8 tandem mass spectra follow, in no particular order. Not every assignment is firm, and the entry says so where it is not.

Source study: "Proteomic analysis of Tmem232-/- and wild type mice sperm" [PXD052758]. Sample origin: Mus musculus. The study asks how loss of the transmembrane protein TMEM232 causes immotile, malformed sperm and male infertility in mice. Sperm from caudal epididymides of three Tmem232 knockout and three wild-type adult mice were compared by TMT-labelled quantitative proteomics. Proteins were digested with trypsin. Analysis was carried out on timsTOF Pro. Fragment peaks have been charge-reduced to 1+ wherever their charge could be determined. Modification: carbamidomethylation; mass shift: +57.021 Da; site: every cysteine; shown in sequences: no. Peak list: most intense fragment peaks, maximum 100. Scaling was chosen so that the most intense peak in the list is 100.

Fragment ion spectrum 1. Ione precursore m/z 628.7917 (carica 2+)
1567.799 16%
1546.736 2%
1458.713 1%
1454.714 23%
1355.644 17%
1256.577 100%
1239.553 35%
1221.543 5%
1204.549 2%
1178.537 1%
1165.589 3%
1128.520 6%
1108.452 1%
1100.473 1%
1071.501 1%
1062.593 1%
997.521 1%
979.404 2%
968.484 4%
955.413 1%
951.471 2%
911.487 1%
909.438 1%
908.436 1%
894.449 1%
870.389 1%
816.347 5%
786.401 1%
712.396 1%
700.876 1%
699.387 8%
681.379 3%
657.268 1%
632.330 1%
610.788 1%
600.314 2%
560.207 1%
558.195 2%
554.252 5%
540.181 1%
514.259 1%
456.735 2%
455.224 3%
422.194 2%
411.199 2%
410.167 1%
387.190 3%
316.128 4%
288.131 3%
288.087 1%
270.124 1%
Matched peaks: y5 (600.314), y6 +V (699.387), y8 +PD (911.487), y9 +G (968.484), y10 +C (1128.520), b5 (558.195), b6 +V (657.268), b8 +GR (870.389), y6-H2O (681.379), y8-NH3 (894.449), y9-NH3 (951.471), b5-H2O (540.181), p (1256.577)
Likeliest peptide: QCGPDVGRPDR (probable, 90%)
PTMs: only the fixed ones; Mass error: -3.1 ppm; Matched intensity: 46%; Source protein: Transgelin (Tagln, P37804); Species: Mus musculus; Precursor neutral mass: 1255.569 Da

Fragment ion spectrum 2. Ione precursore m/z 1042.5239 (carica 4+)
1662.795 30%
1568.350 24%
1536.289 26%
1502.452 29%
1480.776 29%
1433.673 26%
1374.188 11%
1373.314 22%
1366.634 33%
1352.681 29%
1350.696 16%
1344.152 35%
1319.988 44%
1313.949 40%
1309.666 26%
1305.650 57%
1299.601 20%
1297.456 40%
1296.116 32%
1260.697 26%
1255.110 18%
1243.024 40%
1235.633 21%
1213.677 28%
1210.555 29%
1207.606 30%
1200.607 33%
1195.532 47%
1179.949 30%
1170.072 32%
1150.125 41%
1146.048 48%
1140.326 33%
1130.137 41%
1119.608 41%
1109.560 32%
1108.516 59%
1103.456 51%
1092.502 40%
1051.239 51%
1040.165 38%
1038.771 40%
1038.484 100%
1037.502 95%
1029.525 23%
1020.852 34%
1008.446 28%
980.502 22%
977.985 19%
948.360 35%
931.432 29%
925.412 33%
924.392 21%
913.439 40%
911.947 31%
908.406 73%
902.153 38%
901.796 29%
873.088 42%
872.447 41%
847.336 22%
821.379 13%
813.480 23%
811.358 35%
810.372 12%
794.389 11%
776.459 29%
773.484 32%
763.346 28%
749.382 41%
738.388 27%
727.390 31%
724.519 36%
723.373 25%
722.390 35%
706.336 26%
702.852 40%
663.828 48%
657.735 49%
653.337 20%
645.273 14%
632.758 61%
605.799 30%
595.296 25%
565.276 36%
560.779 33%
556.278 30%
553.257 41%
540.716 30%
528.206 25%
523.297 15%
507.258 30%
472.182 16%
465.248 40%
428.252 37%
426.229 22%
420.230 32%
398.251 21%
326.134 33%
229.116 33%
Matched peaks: nothing assigned
Likeliest peptide: no reliable match
Precursor neutral mass: 4166.066 Da

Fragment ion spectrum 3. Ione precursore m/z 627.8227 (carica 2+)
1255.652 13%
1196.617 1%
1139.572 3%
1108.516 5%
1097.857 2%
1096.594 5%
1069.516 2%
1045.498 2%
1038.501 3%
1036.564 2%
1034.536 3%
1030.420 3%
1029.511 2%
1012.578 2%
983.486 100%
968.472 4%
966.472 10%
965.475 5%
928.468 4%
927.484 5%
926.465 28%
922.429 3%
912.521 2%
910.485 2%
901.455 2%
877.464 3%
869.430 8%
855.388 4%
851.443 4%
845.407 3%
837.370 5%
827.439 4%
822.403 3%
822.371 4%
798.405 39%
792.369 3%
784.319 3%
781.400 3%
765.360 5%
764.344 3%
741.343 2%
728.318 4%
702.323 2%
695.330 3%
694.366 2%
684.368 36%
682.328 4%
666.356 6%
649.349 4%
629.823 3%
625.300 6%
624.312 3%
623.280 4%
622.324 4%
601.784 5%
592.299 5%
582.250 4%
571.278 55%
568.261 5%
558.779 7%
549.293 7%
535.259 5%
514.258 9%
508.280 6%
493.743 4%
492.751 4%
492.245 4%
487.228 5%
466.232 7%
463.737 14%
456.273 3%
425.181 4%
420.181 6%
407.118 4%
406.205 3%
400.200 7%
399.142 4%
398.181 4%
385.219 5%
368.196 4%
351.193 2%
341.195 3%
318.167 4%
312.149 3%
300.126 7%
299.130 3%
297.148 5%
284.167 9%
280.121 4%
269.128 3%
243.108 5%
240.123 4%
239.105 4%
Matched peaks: y2 +HK (284.167), y3 +T (385.219), y4 +E (514.258), y7 +NLG (798.405), y8 +A (869.430), y9 +G (926.465), y9++ (463.737), y10 +G (983.486), y10++ (492.245), y11 +L (1096.594), y12++ +S (592.299), b7 (571.278), b8 +L (684.368), b12 (1108.516), y8-H2O (851.443), y10-H2O (965.475), y10-NH3 (966.472), b5-H2O (368.196), b8-H2O (666.356), int GAN (243.108), int GGAN (300.126), y10++ M+1 (492.751)
Likeliest peptide: ASLGGANLGETHK (confident, 99%)
PTMs: none; Mass error: -4.4 ppm; Matched intensity: 57%; Source protein: CUB and zona pellucida-like domain-containing protein 1 (Cuzd1, P70412); Species: Mus musculus; Precursor neutral mass: 1253.631 Da

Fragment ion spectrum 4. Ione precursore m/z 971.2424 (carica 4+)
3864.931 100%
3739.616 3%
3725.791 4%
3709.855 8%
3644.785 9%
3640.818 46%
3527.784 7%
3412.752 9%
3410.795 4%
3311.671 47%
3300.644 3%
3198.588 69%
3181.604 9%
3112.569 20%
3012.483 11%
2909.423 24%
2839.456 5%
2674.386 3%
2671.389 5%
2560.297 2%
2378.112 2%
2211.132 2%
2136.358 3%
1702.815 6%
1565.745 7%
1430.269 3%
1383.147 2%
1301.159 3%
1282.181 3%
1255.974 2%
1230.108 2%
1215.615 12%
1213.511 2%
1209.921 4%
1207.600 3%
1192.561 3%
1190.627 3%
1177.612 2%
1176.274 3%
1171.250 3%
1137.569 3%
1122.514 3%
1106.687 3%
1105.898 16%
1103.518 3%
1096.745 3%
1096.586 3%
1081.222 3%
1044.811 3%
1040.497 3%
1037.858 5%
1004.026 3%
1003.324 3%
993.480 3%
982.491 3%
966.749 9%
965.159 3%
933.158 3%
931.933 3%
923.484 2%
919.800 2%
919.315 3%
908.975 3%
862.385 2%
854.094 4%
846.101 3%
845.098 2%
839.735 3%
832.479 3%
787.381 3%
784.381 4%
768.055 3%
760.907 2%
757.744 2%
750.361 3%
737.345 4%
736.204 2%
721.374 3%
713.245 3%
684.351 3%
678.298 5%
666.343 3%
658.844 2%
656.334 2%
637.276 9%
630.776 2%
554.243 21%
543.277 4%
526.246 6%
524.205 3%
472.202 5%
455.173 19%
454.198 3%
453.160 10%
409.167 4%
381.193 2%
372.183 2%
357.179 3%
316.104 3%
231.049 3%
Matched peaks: y2 +CH (316.104), y3 +H (453.160), y4 +A (524.205), y5 +I (637.276), y6 +L (750.361), y10 (1192.561), y13 +PYL (1565.745), y14 +H (1702.815), y15++ +C (931.933), y26 (3012.483), y27+++ +V (1037.858), y28 +S (3198.588), y29 +L (3311.671), y30 +V (3410.795), y30+++ (1137.569), y32 +DD (3640.818), b3 +QID (357.179), b4 +D (472.202), b6 +VL (684.351), b16++ (832.479), y9-H2O (1103.518), y28-NH3 (3181.604), b4-H2O (454.198), b4-NH3 (455.173), b5-NH3 (554.243), b6-H2O (666.343), b9-H2O (923.484), b23-NH3 (2560.297), b31-NH3 (3412.752), b33-NH3 (3709.855), p-H2O++++ (966.749)
Likeliest peptide: QIDDVLSVASVRPAVLQVECHPYLAQNELIAHCH (confident, 99%)
PTMs: only the fixed ones; Mass error: +1.3 ppm; Matched intensity: 47%; Source protein: Aldo-keto reductase family 1 member A1 (Akr1a1, Q9JII6); Species: Mus musculus; Precursor neutral mass: 3880.940 Da

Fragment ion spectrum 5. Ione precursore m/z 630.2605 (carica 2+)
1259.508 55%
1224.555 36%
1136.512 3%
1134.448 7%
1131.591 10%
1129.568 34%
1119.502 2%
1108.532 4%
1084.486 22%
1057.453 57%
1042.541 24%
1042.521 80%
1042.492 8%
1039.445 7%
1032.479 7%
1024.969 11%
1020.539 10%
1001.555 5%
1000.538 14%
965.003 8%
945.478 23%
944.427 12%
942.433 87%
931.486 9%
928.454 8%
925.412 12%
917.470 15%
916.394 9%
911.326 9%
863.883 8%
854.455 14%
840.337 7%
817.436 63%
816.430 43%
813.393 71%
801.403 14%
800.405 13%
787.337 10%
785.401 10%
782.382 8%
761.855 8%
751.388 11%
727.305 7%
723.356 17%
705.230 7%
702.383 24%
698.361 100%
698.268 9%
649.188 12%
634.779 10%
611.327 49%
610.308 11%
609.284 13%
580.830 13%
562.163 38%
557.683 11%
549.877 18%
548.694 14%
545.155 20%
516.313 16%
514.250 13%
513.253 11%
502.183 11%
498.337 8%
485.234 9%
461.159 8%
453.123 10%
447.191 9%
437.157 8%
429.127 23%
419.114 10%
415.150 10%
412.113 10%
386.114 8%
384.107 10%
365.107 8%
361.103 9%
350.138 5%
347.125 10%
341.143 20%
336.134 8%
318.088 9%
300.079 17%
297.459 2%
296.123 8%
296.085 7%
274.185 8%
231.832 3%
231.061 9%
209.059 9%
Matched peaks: y5 (611.327), y6 +S (698.361), y7 +D (813.393), y8 +E (942.433), y9 +D (1057.453), b3 +SN[Deamidated]D (318.088), b5 +ED (562.163), b6 +S (649.188), y8-NH3 (925.412), y9-H2O (1039.445), b3-H2O (300.079), b4-H2O (429.127), p (1259.508)
Likeliest peptide: SN[Deamidated]DEDSFAFAR (probable, 95%)
PTMs: deamidation on N2; Mass error: -3.0 ppm; Matched intensity: 35%; Source protein: Cystathionine beta-synthase (Cbs, Q91WT9); Species: Mus musculus; Precursor neutral mass: 1258.506 Da

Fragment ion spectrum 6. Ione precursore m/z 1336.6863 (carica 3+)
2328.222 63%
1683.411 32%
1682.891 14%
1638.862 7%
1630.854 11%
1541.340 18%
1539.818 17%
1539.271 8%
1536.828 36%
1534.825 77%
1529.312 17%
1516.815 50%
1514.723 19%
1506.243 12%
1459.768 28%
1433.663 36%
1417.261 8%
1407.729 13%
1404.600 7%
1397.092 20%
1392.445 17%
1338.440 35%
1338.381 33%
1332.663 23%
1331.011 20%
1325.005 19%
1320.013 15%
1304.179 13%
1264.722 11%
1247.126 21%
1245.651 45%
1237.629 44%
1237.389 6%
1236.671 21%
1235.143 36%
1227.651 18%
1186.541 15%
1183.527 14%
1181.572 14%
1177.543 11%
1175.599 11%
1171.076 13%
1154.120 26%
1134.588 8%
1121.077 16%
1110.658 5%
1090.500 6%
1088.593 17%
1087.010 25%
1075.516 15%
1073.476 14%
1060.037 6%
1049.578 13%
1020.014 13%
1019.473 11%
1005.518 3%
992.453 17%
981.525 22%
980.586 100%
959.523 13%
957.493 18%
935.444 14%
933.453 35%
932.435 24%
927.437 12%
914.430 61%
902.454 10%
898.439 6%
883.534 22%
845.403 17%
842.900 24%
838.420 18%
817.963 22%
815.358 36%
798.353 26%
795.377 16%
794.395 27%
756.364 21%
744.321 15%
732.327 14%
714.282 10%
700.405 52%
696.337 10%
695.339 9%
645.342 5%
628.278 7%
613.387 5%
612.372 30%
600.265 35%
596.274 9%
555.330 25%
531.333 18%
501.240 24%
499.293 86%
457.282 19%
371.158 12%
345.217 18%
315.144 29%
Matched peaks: y5 (499.293), y6 +L (612.372), y9 +IAS (883.534), y10 +P (980.586), y15 (1534.825), y22 (2328.222), y27++ (1459.768), y31++ (1638.862), b7 (732.327), b9 +TV (932.435), b10 +S (1019.473), b11 +A (1090.500), b12 +S (1177.543), y15-H2O (1516.815), y23-NH3++ (1237.629), y26-NH3++ (1407.729), b6-NH3 (628.278), b8-H2O (815.358), b9-H2O (914.430), b11-NH3 (1073.476), p-NH3+++ (1331.011), int PIFV (457.282), int PIFVTD[Cation:Na] (695.339)
Likeliest peptide: SWQTAASTVSASNLIYPIFVTDVPDDVQPIASLPGVAR plus a sodium ion in place of a proton (+21.982 Da), site not determined (possible, 40%)
Precursor neutral mass: 4007.037 Da

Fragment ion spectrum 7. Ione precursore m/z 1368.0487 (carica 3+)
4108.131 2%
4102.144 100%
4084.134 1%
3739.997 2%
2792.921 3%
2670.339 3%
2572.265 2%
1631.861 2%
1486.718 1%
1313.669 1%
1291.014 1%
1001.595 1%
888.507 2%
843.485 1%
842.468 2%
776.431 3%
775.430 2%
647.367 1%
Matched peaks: y6 (647.367), y7 +Q (775.430), y8 +I (888.507), y9 +L (1001.595), b25 (2670.339), y7 M+1 (776.431)
Likeliest peptide: TGVACSVSQAQKDELILEGNDIELVSNSAALIQQATTVK isolated at M+1 (possible, 50%)
Precursor neutral mass: 4101.124 Da (M+1 peak)

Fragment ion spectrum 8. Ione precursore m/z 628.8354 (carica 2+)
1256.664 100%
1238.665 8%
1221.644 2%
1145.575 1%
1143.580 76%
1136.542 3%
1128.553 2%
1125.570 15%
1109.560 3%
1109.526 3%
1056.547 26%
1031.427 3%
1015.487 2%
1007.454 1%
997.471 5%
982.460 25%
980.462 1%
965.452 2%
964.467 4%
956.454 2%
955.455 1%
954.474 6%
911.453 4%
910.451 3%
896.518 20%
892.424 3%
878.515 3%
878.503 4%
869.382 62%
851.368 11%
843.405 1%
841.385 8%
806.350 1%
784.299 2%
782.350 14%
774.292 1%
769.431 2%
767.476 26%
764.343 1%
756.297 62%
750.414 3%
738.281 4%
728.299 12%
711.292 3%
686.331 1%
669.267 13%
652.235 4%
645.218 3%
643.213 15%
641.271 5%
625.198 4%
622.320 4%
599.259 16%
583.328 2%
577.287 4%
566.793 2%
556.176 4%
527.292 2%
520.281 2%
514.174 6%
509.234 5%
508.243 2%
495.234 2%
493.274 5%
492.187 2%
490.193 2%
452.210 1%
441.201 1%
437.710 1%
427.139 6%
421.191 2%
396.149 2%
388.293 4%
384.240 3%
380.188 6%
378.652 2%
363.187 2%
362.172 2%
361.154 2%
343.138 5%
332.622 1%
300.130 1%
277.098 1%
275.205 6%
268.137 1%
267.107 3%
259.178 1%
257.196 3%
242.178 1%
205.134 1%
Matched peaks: y2 +KK (275.205), y3 +L (388.293), y6 +HEL (767.476), y6++ (384.240), y7 +E (896.518), y8 +C (1056.547), y9 +S (1143.580), b3 +LSC (361.154), b4 +E (490.193), b6 +HE (756.297), b6++ (378.652), b7 +L (869.382), b8 +L (982.460), y2-H2O (257.196), y7-H2O (878.515), y9-H2O (1125.570), b3-H2O (343.138), b6-H2O (738.281), b7-H2O (851.368), b8-H2O (964.467), a6 (728.299), a7 (841.385), a8 (954.474), p (1256.664), int EH (267.107), int EHE (396.149), int CEH (427.139), int HELL (493.274), int EHEL (509.234), int SCEH (514.174)
Likeliest peptide: LSCEHELLKK (confident, 99%)
PTMs: only the fixed ones; Mass error: -2.6 ppm; Matched intensity: 73%; Source protein: Cysteine-rich secretory protein 1 (Crisp1, Q03401); Species: Mus musculus; Precursor neutral mass: 1255.656 Da